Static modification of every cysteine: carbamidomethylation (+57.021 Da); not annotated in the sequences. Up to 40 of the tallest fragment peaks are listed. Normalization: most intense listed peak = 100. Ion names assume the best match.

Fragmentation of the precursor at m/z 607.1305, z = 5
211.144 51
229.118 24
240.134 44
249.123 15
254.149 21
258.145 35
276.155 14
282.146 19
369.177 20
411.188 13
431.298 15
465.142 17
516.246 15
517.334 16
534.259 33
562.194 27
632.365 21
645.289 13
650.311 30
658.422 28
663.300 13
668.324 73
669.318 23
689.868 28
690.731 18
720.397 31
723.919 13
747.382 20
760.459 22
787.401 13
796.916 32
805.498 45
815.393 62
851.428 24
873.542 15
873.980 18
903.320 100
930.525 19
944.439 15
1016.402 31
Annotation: {"276.155": "y2", "517.334": "y4", "632.365": "y5", "760.459": "y6", "873.542": "y7", "723.919": "y12^2", "873.980": "y14^2", "930.525": "y15^2", "690.731": "y17^3", "258.145": "y2-H2O", "282.146": "b3-H2O", "411.188": "b4-H2O", "668.324": "b6-H2O", "669.318": "b6-NH3", "815.393": "b7-H2O", "944.439": "b8-H2O", "534.259": "int(EKEF)"}
ID: EAVEKEFEPLLNWMKDKALKDKIEK
Est. probability: 90%
Modifications: none
Molecular formula: C138H223N33O41S
Calculated monoisotopic mass: 3030.6100 Da
Intensity explained: 40%
Backbone bonds with an ion: 9 of 24
Organism: Homo sapiens
Precursor neutral mass: 3030.616 Da

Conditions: The sample is from Homo sapiens. Experimental condition: material: colon mucosa biopsy (sigmoid); clinical group: ulcerative colitis (non-inflamed tissue); method: nanoLC C18, Q Exactive Plus, positive DDA, label-free. The digest was prepared with trypsin. The technique used to fragment the peptides was HCD.